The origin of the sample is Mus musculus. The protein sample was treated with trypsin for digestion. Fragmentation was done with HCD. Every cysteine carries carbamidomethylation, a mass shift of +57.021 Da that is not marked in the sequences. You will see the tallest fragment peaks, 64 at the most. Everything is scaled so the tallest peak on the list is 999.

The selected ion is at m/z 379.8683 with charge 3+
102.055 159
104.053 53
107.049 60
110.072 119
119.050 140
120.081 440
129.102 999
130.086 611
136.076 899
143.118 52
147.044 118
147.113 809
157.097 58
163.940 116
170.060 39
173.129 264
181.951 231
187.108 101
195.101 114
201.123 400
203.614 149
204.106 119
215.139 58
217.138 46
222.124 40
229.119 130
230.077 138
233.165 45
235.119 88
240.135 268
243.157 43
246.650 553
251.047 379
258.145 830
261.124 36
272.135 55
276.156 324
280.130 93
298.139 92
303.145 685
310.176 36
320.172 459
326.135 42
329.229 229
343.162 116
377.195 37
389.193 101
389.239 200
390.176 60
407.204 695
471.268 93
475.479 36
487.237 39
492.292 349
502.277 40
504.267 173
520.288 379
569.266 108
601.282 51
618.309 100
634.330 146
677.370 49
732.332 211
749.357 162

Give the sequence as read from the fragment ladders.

Precursor at m/z 379.8683 and 3+, hence neutral mass 1136.583 Da.

y series, C-terminal residue first, counted from water plus a proton (19.018):
y1 147.113: +128.095 = K
y2 276.156: +129.043 = E
y3 389.239: +113.083 = L/I
y4 504.267: +115.028 = D
y5 618.309: +114.042 = N
Spacing between the final y ion and MH+: 519.28 = residues left unassigned

b-ion series, N-terminus onward, starting at 1.007 (a proton):
b2 320.172: +319.165 = a mass that would fit R + Y
b3 407.204: +87.032 = S
b4 520.288: +113.084 = L/I
b5 634.330: +114.042 = N
b6 749.357: +115.027 = D
Between the last b ion and the whole peptide (MH+ - H2O): 370.22 = residues left unassigned

Reading, N- to C-terminus: <gap 319.165>SLNDLEK (unresolved stretches are given as masses). Any L could be I.

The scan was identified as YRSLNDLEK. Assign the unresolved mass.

319.165 = YR (calculated 319.164)
The whole peptide comes to 1136.583 Da, against 1136.583 measured.

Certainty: very strong
Fragment matches: 102.055 [immonium E] | 129.102 [y1-H2O] | 130.086 [y1-NH3] | 136.076 [immonium Y] | 147.113 [y1] | 173.129 [internal SL-CO] | 195.101 [b3-H2O 2+] | 201.123 [internal SL] | 204.106 [b3 2+] | 229.119 [internal DL] | 230.077 [internal ND] | 258.145 [y2-H2O] | 276.156 [y2] | 303.145 [b2-NH3] | 320.172 [b2] | 343.162 [internal LND] | 389.193 [b3-H2O] | 389.239 [y3] | 390.176 [b3-NH3] | 407.204 [b3] | 471.268 [internal RSLN] | 487.237 [y4-NH3] | 492.292 [a4] | 502.277 [b4-H2O] | 504.267 [y4] | 520.288 [b4] | 601.282 [y5-NH3] | 618.309 [y5] | 634.330 [b5] | 732.332 [b6-NH3] | 749.357 [b6]